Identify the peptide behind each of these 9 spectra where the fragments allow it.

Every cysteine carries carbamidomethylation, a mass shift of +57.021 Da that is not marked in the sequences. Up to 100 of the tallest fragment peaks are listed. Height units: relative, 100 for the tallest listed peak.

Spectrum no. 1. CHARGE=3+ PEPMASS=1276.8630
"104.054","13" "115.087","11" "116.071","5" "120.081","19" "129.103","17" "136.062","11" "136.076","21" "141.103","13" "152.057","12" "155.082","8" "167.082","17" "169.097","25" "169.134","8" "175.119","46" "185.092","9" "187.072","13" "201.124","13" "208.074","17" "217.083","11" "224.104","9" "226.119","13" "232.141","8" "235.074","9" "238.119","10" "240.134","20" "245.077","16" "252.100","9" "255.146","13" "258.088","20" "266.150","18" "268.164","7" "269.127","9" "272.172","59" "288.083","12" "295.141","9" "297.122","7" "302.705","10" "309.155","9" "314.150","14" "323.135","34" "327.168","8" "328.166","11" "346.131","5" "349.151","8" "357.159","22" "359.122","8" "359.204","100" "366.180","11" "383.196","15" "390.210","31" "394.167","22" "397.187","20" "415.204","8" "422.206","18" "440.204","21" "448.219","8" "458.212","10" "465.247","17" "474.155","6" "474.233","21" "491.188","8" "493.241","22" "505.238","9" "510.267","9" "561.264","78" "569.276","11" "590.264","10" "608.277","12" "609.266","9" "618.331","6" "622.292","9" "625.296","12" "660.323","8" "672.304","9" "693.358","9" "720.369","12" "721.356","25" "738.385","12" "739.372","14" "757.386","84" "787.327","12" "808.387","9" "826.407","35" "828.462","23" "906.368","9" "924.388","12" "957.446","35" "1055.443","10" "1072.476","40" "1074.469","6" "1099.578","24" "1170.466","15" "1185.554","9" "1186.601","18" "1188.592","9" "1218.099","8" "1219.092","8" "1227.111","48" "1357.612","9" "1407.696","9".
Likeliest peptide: ANGPAVDLPCVTVDDMTDEADADGDIDMS(ph)PVSDSPR with an M+1 precursor, probable, 90%
Peak annotations: 175.119 is y(1) | 272.172 is y(2) | 359.204 is y(3) | 474.233 is y(4) | 561.264 is y(5) | 660.323 is y(6) | 757.386 is y(7) | 924.388 is y(8) | 1170.466 is y(10) | 510.267 is b(6) | 625.296 is b(7) | 738.385 is b(8) | 255.146 is y(2)-NH3 | 739.372 is y(7)-H2O | 826.407 is y(8)-H3PO4 | 906.368 is y(8)-H2O | 957.446 is y(9)-H3PO4 | 1072.476 is y(10)-H3PO4 | 1185.554 is y(11)-H3PO4 | 1357.612 is y(13)-H3PO4 | 323.135 is b(4)-NH3 | 394.167 is b(5)-NH3 | 493.241 is b(6)-NH3 | 608.277 is b(7)-NH3 | 720.369 is b(8)-H2O | 721.356 is b(8)-NH3 | 141.103 is int(PA-CO) | 155.082 is int(GP) | 167.082 is int(SP-H2O) | 169.097 is int(PA) | 185.092 is int(SP) | 187.072 is int(AD) | 201.124 is int(VT) | 217.083 is int(TD) | 226.119 is int(GPA) | 245.077 is int(DE) | 268.164 is int(PAV) | 269.127 is int(NGP) | 288.083 is int(DGD) | 357.159 is int(PCV) | 359.122 is int(DADG) | 383.196 is int(PAVD) | 672.304 is int(PCVTVD) | 104.054 is M immonium

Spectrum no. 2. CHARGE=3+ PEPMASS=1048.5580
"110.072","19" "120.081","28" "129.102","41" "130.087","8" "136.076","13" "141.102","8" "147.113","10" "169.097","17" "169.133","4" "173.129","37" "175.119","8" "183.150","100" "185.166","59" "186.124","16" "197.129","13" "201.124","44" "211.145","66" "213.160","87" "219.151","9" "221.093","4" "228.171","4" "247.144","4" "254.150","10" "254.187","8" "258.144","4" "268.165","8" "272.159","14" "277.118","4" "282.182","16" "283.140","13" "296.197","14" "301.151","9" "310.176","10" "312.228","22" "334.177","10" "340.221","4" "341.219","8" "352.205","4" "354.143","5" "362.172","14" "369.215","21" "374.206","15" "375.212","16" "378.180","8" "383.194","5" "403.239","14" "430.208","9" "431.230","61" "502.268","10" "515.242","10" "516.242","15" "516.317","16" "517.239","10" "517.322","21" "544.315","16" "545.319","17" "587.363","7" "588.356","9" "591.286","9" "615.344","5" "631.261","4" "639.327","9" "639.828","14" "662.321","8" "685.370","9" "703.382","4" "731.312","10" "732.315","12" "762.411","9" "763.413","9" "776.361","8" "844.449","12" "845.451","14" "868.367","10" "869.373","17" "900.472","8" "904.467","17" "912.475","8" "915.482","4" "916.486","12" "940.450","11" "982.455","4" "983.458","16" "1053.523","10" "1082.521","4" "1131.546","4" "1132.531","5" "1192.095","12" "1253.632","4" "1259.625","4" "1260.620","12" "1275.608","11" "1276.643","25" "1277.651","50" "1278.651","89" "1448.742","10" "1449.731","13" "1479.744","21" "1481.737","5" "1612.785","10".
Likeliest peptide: VIVFDGKPGIDAHANKPESLLTGCNTFLK with an M+2 precursor, favoured, 80%; alternatively something unlisted, outside chance, 20%
Peak annotations: 147.113 is y(1) | 940.450 is y(8) | 1053.523 is y(9) | 1253.632 is y(11) | 1479.744 is y(13) | 1192.095 is y(22)++ | 213.160 is b(2) | 312.228 is b(3) | 1260.620 is b(24)++ | 129.102 is y(1)-H2O | 130.087 is y(1)-NH3 | 185.166 is a(2) | 110.072 is H immonium | 120.081 is F immonium

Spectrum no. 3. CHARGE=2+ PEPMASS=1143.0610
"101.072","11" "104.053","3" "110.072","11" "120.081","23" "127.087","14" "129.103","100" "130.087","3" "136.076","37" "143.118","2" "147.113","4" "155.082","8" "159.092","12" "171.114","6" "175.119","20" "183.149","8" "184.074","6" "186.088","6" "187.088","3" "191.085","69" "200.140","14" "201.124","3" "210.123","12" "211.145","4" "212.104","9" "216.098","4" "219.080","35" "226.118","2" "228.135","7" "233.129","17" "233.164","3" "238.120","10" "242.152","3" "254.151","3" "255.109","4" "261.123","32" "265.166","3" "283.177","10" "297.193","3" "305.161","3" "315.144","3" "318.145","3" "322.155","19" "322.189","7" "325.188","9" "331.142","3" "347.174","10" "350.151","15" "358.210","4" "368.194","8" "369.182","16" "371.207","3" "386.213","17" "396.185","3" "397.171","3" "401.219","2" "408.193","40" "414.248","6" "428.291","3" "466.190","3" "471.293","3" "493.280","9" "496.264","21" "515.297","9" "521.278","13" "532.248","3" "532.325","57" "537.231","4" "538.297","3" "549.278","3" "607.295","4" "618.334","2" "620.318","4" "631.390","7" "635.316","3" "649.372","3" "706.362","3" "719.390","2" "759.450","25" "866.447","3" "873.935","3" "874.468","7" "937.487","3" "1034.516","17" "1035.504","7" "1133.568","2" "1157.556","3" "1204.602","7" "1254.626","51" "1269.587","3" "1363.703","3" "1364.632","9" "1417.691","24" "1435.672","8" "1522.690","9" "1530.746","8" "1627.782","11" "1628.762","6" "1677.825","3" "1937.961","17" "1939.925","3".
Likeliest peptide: M(ox)AKPYFIYPGYAFVAYPNR with an M+1 precursor, secure, 99%
Peak annotations: 175.119 is y(1) | 386.213 is y(3) | 549.278 is y(4) | 620.318 is y(5) | 719.390 is y(6) | 866.447 is y(7) | 937.487 is y(8) | 1157.556 is y(10) | 1254.626 is y(11) | 1417.691 is y(12) | 1530.746 is y(13) | 1677.825 is y(14) | 1937.961 is y(16) | 219.080 is b(2) | 347.174 is b(3) | 607.295 is b(5) | 369.182 is y(3)-NH3 | 532.248 is y(4)-NH3 | 155.082 is b(2)-CH4SO | 283.177 is b(3)-CH4SO | 191.085 is a(2) | 1133.568 is parent-H2O++ | 297.193 is int(AKP) | 318.145 is int(YPG) | 408.193 is int(PYF) | 521.278 is int(PYFI) | 635.316 is int(PGYAFV) | 104.053 is M immonium | 120.081 is F immonium | 136.076 is Y immonium

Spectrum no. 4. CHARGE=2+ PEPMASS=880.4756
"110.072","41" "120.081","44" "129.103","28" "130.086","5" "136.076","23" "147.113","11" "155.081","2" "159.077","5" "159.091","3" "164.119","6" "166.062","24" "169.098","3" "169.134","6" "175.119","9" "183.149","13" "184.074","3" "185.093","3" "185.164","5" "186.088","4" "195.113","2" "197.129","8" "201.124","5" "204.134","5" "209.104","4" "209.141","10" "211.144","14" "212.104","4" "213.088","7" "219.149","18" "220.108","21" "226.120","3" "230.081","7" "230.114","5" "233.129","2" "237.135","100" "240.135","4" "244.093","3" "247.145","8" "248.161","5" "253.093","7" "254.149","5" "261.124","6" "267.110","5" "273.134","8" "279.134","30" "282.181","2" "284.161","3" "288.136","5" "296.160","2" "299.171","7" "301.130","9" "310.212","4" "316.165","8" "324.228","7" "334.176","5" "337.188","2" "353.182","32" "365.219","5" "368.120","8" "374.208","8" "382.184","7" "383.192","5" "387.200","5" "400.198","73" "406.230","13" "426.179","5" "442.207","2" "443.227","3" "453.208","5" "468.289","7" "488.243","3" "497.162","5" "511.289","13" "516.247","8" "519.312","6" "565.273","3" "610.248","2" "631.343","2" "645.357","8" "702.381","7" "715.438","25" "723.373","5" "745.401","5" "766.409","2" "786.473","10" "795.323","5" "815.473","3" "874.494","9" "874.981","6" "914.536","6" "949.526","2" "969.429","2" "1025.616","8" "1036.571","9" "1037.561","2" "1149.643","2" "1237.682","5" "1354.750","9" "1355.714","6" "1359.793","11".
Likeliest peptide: KEFPDLDVIGGNVVTR with an M+1 precursor, favoured, 65%; alternatively something unlisted, outside chance, 35%
Peak annotations: 175.119 is y(1) | 645.357 is y(6) | 702.381 is y(7) | 815.473 is y(8) | 914.536 is y(9) | 1354.750 is y(13) | 240.135 is b(2)-H2O | 387.200 is b(3)-H2O | 120.081 is F immonium

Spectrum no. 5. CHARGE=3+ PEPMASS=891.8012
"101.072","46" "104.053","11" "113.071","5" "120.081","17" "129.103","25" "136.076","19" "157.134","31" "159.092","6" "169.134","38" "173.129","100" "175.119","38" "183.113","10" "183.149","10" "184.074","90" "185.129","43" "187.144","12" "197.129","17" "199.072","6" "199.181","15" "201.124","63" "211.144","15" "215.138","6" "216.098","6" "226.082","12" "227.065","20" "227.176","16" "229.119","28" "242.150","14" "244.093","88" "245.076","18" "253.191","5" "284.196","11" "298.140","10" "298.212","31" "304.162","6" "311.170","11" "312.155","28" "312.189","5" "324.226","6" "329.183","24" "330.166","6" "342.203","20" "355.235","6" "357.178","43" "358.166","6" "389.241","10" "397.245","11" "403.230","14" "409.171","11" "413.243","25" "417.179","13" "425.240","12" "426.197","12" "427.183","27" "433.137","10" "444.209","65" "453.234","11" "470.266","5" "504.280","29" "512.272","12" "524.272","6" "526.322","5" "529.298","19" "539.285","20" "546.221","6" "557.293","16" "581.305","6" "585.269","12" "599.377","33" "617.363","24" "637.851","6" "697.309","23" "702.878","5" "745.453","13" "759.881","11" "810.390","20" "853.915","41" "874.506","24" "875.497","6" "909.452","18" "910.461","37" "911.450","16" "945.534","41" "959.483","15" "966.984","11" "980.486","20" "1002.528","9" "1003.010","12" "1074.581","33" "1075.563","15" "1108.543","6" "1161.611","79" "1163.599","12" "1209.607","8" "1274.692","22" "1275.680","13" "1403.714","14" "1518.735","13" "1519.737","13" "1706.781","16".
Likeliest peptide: unknown

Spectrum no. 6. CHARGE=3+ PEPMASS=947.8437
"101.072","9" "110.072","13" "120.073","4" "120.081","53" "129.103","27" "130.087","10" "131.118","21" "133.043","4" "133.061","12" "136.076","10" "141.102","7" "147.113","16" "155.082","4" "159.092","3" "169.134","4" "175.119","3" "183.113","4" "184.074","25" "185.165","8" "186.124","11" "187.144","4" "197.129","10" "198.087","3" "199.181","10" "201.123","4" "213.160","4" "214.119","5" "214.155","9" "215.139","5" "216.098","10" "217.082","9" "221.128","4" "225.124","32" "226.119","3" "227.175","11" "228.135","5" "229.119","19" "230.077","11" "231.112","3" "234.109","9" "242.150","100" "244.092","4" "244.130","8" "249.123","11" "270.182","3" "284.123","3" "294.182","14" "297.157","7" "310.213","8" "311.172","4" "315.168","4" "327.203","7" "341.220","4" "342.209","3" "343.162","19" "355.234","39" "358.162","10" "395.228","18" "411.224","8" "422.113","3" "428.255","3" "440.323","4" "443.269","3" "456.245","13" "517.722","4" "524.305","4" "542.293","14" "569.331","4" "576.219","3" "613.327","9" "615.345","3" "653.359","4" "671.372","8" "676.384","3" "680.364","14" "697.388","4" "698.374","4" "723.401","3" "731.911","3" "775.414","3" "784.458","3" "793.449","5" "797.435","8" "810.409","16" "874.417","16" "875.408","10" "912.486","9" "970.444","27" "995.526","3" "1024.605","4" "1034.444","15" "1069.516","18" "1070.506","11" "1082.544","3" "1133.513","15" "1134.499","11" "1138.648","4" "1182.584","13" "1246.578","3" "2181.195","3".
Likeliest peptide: IQLIDNLLDKVNTLIVCGGM(ox)AFTFK with an M+2 precursor, probable, 85%; alternatively IQLIDNLLDKVN(deam)TLIVCGGM(ox)AFTFK with an M+1 precursor, outside chance, 10%
The extra dalton could be deamidation or an isotope peak.
Peak annotations for the leading candidate: 147.113 is y(1) | 294.182 is y(2) | 395.228 is y(3) | 542.293 is y(4) | 613.327 is y(5) | 874.417 is y(8) | 1034.444 is y(9) | 517.722 is y(9)++ | 1133.513 is y(10) | 1246.578 is y(11) | 242.150 is b(2) | 355.234 is b(3) | 697.388 is b(6) | 129.103 is y(1)-H2O | 130.087 is y(1)-NH3 | 810.409 is y(8)-CH4SO | 970.444 is y(9)-CH4SO | 1069.516 is y(10)-CH4SO | 225.124 is b(2)-NH3 | 680.364 is b(6)-NH3 | 793.449 is b(7)-NH3 | 731.911 is b(13)-H2O++ | 214.155 is a(2) | 297.157 is int(VNT-H2O) | 315.168 is int(VNT) | 341.220 is int(NLL) | 343.162 is int(IDN) | 422.113 is int(CGGM(ox)) | 456.245 is int(LIDN) | 101.072 is Q immonium | 120.081 is F immonium | 133.043 is C(cam) immonium

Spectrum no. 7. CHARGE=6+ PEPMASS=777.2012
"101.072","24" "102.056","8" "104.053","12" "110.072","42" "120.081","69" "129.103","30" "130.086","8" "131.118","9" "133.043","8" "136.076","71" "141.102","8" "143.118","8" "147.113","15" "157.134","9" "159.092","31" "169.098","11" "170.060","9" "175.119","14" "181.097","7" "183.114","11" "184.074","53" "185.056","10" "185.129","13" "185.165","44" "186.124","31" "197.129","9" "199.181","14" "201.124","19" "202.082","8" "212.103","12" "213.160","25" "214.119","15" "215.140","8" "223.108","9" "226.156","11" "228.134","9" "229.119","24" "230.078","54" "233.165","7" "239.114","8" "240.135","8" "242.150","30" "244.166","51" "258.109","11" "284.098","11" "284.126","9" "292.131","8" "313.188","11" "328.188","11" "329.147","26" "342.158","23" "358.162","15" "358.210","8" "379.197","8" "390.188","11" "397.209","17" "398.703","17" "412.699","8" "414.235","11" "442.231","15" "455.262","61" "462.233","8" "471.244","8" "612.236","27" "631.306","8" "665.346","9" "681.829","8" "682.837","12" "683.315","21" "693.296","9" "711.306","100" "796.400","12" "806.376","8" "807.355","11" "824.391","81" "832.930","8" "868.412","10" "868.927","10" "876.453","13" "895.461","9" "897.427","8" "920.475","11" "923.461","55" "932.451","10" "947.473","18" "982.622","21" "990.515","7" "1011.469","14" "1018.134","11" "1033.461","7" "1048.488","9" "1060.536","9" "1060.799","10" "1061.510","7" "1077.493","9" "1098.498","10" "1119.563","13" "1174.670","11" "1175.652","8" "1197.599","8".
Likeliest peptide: STDHGNVLVLDNVIQCTERDEFSYQEMITHLAM(ox)NSHPNPK with an M+2 precursor, favoured, 75%; alternatively STDHGNVLVLDN(deam)VIQCTERDEFSYQEMITHLAM(ox)NSHPNPK with an M+1 precursor, outside chance, 5%; alternatively something unlisted, outside chance, 20%
The extra dalton could be deamidation or an isotope peak.
Peak annotations for the leading candidate: 147.113 is y(1) | 244.166 is y(2) | 358.210 is y(3) | 455.262 is y(4) | 228.134 is y(4)++ | 1011.469 is y(9) | 631.306 is y(11)++ | 681.829 is y(12)++ | 868.412 is y(15)++ | 932.451 is y(16)++ | 612.236 is b(6) | 711.306 is b(7) | 824.391 is b(8) | 412.699 is b(8)++ | 923.461 is b(9) | 462.233 is b(9)++ | 682.837 is b(13)++ | 129.103 is y(1)-H2O | 130.086 is y(1)-NH3 | 226.156 is y(2)-H2O | 947.473 is y(9)-CH4SO | 1048.488 is y(18)-H2O++ | 693.296 is b(7)-H2O | 806.376 is b(8)-H2O | 807.355 is b(8)-NH3 | 683.315 is a(7) | 796.400 is a(8) | 895.461 is a(9) | 157.134 is int(LA-CO) | 184.074 is int(NS-H2O) | 185.129 is int(LA) | 185.165 is int(VL-CO) | 186.124 is int(NV-CO) | 197.129 is int(IT-H2O) | 201.124 is int(LD-CO) | 202.082 is int(NS) | 212.103 is int(PN) | 213.160 is int(VL) | 214.119 is int(NV) | 215.140 is int(IT) | 229.119 is int(LD) | 230.078 is int(DN) | 239.114 is int(TH) | 242.150 is int(IQ) | 258.109 is int(QE) | 292.131 is int(YQ) | 328.188 is int(VLD) | 329.147 is int(DNV) | 442.231 is int(VLDN) | 101.072 is Q immonium | 102.056 is E immonium | 104.053 is M immonium | 110.072 is H immonium | 120.081 is F immonium | 133.043 is C(cam) immonium | 136.076 is Y immonium

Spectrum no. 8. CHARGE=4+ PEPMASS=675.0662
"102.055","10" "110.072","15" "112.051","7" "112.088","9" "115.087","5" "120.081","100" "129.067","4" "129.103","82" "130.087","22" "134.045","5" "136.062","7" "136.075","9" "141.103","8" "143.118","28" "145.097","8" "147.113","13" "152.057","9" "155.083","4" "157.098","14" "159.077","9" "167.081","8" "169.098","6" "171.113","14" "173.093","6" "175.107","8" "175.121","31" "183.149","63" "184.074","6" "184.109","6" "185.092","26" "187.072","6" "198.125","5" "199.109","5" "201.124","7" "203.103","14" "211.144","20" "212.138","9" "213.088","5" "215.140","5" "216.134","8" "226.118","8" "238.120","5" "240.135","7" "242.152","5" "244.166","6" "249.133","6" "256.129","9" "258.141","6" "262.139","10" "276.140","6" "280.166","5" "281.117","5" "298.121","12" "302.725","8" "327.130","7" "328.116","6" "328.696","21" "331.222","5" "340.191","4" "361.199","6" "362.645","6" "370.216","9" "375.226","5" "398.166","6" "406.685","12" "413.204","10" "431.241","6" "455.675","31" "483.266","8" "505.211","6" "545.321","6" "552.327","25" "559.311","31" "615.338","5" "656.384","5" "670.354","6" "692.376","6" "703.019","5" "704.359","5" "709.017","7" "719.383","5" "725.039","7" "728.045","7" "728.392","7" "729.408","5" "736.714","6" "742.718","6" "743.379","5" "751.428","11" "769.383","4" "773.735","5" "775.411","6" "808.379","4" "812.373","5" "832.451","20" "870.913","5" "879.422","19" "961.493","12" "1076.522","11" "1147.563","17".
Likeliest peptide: YNGIIDCFKRT(ph)TADEGVMALWR with an M+1 precursor, outside chance, 35%; alternatively YNGIIDCFKRTT(ph)ADEGVMALWR with an M+1 precursor, outside chance, 30%; alternatively Y(ph)NGIIDCFKRTTADEGVMALWR with an M+1 precursor, outside chance, 10%; alternatively YN(deam)GIIDCFKRT(ph)TADEGVMALWR, outside chance, 10%; alternatively something unlisted, outside chance, 15%
Peak annotations for the leading candidate: 175.121 is y(1) | 361.199 is y(2) | 545.321 is y(4) | 832.451 is y(7) | 961.493 is y(8) | 1076.522 is y(9) | 1147.563 is y(10) | 102.055 is E immonium | 112.088 is R-NH3 immonium | 120.081 is F immonium | 136.075 is Y immonium

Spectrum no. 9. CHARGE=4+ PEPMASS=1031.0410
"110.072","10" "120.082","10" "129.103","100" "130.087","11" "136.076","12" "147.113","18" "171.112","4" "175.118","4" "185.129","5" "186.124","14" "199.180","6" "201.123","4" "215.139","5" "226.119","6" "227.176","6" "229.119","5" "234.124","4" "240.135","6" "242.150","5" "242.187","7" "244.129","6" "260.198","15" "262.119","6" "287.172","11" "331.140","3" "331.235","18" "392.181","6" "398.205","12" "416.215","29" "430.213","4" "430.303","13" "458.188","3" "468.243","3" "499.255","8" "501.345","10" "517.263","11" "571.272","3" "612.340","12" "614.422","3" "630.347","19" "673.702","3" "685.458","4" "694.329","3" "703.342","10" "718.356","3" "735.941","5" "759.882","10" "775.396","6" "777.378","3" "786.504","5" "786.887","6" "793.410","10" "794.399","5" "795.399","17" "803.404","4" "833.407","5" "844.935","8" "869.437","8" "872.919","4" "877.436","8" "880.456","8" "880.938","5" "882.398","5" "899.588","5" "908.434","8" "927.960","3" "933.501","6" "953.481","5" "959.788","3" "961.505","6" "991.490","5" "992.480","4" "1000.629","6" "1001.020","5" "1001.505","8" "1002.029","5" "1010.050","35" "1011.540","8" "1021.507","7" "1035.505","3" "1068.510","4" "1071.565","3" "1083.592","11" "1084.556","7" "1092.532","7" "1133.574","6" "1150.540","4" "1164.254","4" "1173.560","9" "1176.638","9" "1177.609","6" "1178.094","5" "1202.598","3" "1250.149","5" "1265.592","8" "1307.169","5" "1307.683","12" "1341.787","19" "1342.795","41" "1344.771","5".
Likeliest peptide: TGKETLYDLEDKINFSVFPGHQGGPHNHTITALAVALK with an M+2 precursor, probable, 85%; alternatively TGKETLYDLEDKIN(deam)FSVFPGHQGGPHNHTITALAVALK with an M+1 precursor, outside chance, 10%
The extra dalton could be deamidation or an isotope peak.
Peak annotations for the leading candidate: 147.113 is y(1) | 260.198 is y(2) | 331.235 is y(3) | 430.303 is y(4) | 501.345 is y(5) | 614.422 is y(6) | 685.458 is y(7) | 786.504 is y(8) | 899.588 is y(9) | 1000.629 is y(10) | 961.505 is y(19)++ | 1010.050 is y(20)++ | 673.702 is y(20)+++ | 1083.592 is y(21)++ | 1176.638 is y(23)++ | 1250.149 is y(24)++ | 1307.169 is y(25)++ | 287.172 is b(3) | 416.215 is b(4) | 517.263 is b(5) | 630.347 is b(6) | 793.410 is b(7) | 908.434 is b(8) | 1021.507 is b(9) | 1150.540 is b(10) | 1265.592 is b(11) | 927.960 is b(16)++ | 129.103 is y(1)-H2O | 130.087 is y(1)-NH3 | 242.187 is y(2)-H2O | 398.205 is b(4)-H2O | 499.255 is b(5)-H2O | 612.340 is b(6)-H2O | 775.396 is b(7)-H2O | 171.112 is int(AV) | 185.129 is int(AL) | 186.124 is int(GK) | 201.123 is int(DL-CO) | 215.139 is int(TL) | 229.119 is int(DL) | 234.124 is int(NF-CO) | 242.150 is int(AVA) | 244.129 is int(DK) | 262.119 is int(NF) | 392.181 is int(LYD) | 110.072 is H immonium | 120.082 is F immonium | 136.076 is Y immonium

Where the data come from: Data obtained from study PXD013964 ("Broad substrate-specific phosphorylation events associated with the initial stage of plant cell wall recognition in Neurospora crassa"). Taxonomy: Neurospora crassa. Enzyme used for proteolysis: trypsin. Acquired on Q Exactive.